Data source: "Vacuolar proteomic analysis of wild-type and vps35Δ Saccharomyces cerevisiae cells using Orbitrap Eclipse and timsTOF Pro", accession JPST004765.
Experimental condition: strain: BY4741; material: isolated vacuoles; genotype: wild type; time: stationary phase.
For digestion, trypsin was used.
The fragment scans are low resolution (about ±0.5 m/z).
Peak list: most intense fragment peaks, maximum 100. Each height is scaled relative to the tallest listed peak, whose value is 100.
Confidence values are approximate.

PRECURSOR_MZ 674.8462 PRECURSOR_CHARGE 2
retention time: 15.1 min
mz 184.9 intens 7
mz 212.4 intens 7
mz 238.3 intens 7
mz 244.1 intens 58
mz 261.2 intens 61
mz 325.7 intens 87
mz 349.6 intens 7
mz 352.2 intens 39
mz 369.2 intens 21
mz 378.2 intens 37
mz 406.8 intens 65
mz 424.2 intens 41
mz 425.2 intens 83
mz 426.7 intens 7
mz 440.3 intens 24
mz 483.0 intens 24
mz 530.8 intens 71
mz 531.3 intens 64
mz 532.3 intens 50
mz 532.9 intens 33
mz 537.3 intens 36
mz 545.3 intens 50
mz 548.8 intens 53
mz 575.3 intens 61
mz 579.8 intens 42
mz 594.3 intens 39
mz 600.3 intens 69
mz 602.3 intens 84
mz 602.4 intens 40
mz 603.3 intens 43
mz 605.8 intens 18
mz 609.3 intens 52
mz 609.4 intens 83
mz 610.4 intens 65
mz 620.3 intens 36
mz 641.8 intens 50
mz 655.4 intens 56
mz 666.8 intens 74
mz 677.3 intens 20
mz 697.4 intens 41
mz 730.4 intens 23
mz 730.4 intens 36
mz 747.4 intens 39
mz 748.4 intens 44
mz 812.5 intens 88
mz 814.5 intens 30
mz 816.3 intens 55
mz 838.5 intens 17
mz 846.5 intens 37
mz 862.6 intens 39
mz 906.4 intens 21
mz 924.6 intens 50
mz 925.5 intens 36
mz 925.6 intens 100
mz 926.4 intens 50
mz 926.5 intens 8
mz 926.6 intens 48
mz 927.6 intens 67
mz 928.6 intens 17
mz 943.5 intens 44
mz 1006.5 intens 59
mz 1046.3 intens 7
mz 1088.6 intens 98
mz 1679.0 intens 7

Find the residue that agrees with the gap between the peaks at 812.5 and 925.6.
The interval measures 113.1 and matches leucine or isoleucine (L/I), residue mass 113.1.

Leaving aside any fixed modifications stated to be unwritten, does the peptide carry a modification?
No.

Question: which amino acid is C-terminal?
Asparagine, symbol N.

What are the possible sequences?
1. SGSDRVPLIYQN	confident, 99%

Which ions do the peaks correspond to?
ion	m/z
y2	261.2
b8 2+	406.8
y3	424.2
y4	537.3
b6	602.3
y6-NH3	730.4
y6	747.4
b8	812.5
y7	846.5
b9	925.6
b9 isotope	926.4
b10	1088.6